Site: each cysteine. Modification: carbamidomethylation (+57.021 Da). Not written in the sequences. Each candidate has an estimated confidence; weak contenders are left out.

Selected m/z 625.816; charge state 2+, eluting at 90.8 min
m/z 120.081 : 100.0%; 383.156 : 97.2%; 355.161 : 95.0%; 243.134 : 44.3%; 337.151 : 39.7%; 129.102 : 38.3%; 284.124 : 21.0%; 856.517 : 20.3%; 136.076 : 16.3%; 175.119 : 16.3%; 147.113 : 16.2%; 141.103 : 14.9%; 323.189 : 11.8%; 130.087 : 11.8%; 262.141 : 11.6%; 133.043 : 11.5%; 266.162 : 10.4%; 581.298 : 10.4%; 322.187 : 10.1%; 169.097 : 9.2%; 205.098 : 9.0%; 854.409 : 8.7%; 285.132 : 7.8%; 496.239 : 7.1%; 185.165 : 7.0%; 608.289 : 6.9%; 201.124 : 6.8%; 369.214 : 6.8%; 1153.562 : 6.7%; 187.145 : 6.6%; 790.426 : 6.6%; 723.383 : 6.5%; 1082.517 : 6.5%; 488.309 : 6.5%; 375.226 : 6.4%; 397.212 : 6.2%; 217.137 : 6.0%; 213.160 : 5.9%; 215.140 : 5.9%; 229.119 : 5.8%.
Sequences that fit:
* PADLMQSLM[Oxidation]TK (confidence 45%)
* PADLM[Oxidation]QSLMTK (confidence 25%)
Peak identities (first sequence):
ion	m/z
y1-H2O	129.102
b3	284.124
y1	147.113
a2	141.103
y1-NH3	130.087
b2	169.097
y7	854.409
a4	369.214
y10	1153.562
y6	723.383
y9	1082.517
b4	397.212

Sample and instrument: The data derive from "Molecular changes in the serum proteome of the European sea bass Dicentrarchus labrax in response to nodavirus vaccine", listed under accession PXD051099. Source organism: Dicentrarchus labrax. The study characterises the serum proteome of European sea bass by shotgun proteomics and compares serum from fish vaccinated against red-spotted grouper nervous necrosis nodavirus (RGNNV) with serum from unvaccinated fish. Experimental condition: material: blood serum. The proteins were cleaved with trypsin. Mass spectrometer used: Orbitrap Exploris 480.